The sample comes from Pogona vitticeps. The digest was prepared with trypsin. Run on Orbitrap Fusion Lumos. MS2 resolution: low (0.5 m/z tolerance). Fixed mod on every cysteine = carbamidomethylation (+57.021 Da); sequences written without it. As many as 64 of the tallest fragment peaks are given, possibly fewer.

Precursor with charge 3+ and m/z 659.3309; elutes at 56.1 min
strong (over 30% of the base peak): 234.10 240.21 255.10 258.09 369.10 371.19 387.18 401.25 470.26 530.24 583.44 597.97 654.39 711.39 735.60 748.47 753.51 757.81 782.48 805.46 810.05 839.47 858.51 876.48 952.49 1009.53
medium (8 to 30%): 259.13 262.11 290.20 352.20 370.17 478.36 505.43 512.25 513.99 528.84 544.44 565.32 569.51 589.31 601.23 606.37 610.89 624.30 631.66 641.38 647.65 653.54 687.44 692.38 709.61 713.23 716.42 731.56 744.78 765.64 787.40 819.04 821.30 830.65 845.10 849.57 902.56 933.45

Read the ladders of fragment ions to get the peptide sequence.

The uncharged mass of the precursor at m/z 659.3309 (3+) is 1974.971 Da.

y series, read from the C-terminus, beginning at water plus a proton (19.018):
y2 234.10: +215.08 = maybe K/Q + S, or N + T; order not shown
y3 371.19: +137.09 = H
y4 470.26: +99.07 = V
y5 583.44: +113.18 = L/I
y6 654.39: +70.95 = A
y7 711.39: +57.00 = G
y8 782.48: +71.09 = A
y9 839.47: +56.99 = G
Difference between MH+ and the last y ion: 1136.51 = a stretch that the mass alone does not identify

b series | from N-terminus | start H+ (1.007):
b2 262.11: +261.10 = maybe C(+57.02) + T, or F + N, or M(+15.99) + N; order not shown
b? 544.44: +282.33 = a stretch that the mass alone does not identify
b? 601.23: +56.79 = G
b? 748.47: +147.24 = F
b? 805.46: +56.99 = G
b? 952.49: +147.03 = F
b? 1009.53: +57.04 = G

From b 1009.53, y 839.47 and the neutral mass: 127.99 = K/Q

From these steps alone: <261.10><282.33>GFGFG(K/Q)GAGALVH<215.08>. L is written for L/I.

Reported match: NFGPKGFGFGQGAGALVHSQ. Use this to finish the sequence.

- NF: calculated 261.111, observed 261.10
- GPK: calculated 282.169, observed 282.33
- SQ: calculated 215.091, observed 215.08
Whole peptide: calculated 1974.970 Da, measured 1974.971.

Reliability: 0.99
Matched peaks:
234.10  y2
371.19  y3
470.26  y4
583.44  y5
654.39  y6
711.39  y7
782.48  y8
839.47  y9
262.11  b2
544.44  b5
601.23  b6
748.47  b7
805.46  b8
952.49  b9
1009.53  b10
505.43  b10++
569.51  b11++
597.97  b12++
565.32  y5-H2O
787.40  b8-H2O
624.30  b13-H2O++